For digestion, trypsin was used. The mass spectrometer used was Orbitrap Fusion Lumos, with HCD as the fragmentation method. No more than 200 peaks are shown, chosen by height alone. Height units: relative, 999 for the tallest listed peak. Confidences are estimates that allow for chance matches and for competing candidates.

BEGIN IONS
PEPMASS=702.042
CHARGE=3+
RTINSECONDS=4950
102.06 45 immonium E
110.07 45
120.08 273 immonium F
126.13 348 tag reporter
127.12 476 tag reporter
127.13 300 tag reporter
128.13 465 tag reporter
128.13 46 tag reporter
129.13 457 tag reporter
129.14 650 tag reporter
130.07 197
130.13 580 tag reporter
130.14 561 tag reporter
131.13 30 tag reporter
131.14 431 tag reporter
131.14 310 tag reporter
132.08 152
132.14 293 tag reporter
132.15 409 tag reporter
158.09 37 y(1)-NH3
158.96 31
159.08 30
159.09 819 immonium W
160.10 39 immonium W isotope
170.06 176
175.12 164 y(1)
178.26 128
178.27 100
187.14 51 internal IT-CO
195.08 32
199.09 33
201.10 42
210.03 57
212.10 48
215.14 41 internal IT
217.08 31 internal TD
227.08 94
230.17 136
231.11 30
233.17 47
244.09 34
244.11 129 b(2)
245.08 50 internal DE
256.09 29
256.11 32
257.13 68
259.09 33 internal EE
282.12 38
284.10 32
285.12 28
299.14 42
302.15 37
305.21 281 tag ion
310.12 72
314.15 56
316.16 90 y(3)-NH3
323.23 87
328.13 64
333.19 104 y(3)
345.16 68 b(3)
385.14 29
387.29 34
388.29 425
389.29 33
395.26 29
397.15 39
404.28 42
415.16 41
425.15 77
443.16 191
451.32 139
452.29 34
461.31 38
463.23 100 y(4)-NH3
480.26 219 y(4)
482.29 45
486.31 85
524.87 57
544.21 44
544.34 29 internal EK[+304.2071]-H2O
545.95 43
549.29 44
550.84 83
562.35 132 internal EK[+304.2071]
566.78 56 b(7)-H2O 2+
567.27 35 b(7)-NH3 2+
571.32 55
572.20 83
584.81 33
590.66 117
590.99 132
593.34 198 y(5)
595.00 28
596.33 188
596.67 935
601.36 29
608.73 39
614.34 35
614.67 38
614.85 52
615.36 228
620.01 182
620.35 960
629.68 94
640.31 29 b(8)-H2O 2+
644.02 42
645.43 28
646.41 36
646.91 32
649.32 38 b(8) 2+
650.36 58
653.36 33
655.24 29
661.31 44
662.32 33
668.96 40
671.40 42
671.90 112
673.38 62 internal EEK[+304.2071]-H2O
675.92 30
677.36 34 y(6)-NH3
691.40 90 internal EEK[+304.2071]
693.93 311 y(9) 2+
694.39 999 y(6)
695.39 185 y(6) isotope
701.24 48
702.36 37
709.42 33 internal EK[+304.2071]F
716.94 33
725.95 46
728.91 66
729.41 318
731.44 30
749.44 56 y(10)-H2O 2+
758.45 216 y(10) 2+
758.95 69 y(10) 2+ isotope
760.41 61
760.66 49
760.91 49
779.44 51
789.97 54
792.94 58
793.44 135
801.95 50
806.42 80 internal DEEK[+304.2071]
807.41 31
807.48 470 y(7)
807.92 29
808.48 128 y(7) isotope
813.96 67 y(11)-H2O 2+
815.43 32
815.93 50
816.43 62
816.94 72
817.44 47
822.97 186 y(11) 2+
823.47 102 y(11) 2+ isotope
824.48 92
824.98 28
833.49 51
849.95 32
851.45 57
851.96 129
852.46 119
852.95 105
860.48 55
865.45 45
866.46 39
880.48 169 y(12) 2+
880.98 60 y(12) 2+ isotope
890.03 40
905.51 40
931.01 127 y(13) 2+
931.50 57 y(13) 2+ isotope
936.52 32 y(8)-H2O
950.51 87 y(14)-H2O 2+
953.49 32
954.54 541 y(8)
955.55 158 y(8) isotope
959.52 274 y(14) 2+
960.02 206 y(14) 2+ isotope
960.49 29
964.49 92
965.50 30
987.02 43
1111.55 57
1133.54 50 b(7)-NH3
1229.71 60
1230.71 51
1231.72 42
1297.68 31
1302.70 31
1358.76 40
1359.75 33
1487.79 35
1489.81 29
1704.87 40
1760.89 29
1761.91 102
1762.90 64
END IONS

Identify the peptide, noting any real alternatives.
WGTDEEK[+304.2071]FITIFGTR
Estimated confidence: very strong
Not ruled out: none found